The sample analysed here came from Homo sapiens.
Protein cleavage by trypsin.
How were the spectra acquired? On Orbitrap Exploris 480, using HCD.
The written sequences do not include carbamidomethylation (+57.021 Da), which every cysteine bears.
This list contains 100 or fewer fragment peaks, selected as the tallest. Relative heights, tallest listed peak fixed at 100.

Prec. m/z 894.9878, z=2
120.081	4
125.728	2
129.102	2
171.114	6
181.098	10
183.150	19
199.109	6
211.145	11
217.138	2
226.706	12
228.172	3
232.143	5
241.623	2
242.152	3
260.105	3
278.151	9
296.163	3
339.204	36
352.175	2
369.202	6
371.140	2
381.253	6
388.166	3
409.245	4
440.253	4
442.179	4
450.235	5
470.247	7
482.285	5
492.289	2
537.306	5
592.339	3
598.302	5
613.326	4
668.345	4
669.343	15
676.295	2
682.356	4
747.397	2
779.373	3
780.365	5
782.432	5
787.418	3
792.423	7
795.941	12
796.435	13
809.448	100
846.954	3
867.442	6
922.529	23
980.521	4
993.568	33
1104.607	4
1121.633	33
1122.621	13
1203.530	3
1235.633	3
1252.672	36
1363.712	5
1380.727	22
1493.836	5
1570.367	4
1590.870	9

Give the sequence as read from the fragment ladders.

The 2+ precursor ion, m/z 894.9878, has neutral mass 1787.961 Da.

Here is the y series, read from the C-terminus and starting from water plus a proton (19.018):
y2 232.143: +213.125 = a gap that may be G + R, or N + V (this step gives no order)
y3 369.202: +137.059 = H
y4 482.285: +113.083 = L/I
y5 613.326: +131.041 = M
y7 809.448: +196.122 = a gap that may be P + V (this step gives no order)
y8 922.529: +113.081 = L/I
y9 993.568: +71.039 = A
y10 1121.633: +128.065 = Q
y11 1252.672: +131.039 = M
y12 1380.727: +128.055 = Q
y14 1590.870: +210.143 = a gap that may be L/I + P (this step gives no order)
Intact peptide (MH+) less the final y ion: 198.10 = a gap that may be P + T (this step gives no order)

b ladder from the N-terminus, baseline proton = 1.007:
b2 199.109: +198.102 = a gap that may be P + T (this step gives no order)
b3 296.163: +97.054 = P
b4 409.245: +113.082 = L/I
b5 537.306: +128.061 = Q
b6 668.345: +131.039 = M
b8 867.442: +199.097 = a gap that may be A + Q (this step gives no order)
b9 980.521: +113.079 = L/I

These steps get as far as {198.102}PLQMQAL{196.122}MLH{213.125}, leaving the gaps open. Read L as L or I.

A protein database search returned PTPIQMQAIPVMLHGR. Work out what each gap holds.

198.102: PT, 198.100 by calculation
196.122: PV, 196.121 by calculation
213.125: GR, 213.123 by calculation
The peptide's calculated mass is 1787.954 Da.

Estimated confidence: 0.99
Fragment assignments:
ion	m/z
a2	171.114
b2-H2O	181.098
int PI-CO	183.150
b2	199.109
int PI	211.145
y2	232.143
int IQ	242.152
int QM	260.105
b3-H2O	278.151
b3	296.163
int PIQ	339.204
y3-NH3	352.175
y3	369.202
a4	381.253
int QMQ	388.166
b4	409.245
int TPIQ	440.253
int PIQM	470.247
y4	482.285
b5	537.306
int PIQMQ	598.302
y5	613.326
b6	668.345
int PIQMQA	669.343
y12-NH3++	682.356
b7-NH3	779.373
y14-NH3++	787.418
y7-NH3	792.423
y14++	795.941
y7	809.448
b8	867.442
y8	922.529
b9	980.521
y9	993.568
y10-NH3	1104.607
y10	1121.633
y11-NH3	1235.633
y11	1252.672
y12-NH3	1363.712
y12	1380.727
y14	1590.870